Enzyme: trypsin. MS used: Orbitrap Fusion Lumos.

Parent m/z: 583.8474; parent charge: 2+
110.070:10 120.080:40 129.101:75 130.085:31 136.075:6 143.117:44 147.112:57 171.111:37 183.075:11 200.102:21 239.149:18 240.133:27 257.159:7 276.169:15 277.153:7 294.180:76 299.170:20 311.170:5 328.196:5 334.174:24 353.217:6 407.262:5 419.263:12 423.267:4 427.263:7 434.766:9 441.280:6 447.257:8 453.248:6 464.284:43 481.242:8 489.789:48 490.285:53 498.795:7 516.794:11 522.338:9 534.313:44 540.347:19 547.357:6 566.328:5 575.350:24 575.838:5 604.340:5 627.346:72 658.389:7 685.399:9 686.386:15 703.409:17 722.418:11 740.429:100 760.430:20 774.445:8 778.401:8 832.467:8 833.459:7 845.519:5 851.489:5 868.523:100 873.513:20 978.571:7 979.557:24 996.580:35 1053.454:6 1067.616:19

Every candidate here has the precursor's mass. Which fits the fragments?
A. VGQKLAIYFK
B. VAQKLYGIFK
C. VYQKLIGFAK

B; VAQKLYGIFK. Per candidate, the matched b and y ions number 5 for A, 19 for B and 3 for C.

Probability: 99%
Fragment assignments:
F immonium: 120.080
y1-H2O: 129.101
y1-NH3: 130.085
Y immonium: 136.075
a2: 143.117
y1: 147.112
b2: 171.111
int. AQ: 200.102
int. QK: 257.159
y2-H2O: 276.169
y2-NH3: 277.153
y2: 294.180
b3: 299.170
int. AQK: 328.196
int. LYG: 334.174
y3: 407.262
b4: 427.263
y7^2+: 434.766
int. AQKL: 441.280
y4-NH3: 447.257
y4: 464.284
int. YGIF: 481.242
y8-NH3^2+: 490.285
y8^2+: 498.795
b5-H2O: 522.338
y9^2+: 534.313
b5: 540.347
y5: 627.346
b6-H2O: 685.399
b6-NH3: 686.386
b6: 703.409
y6: 740.429
b7: 760.430
a8: 845.519
y7-NH3: 851.489
y7: 868.523
b8: 873.513
y8-NH3: 979.557
y8: 996.580
y9: 1067.616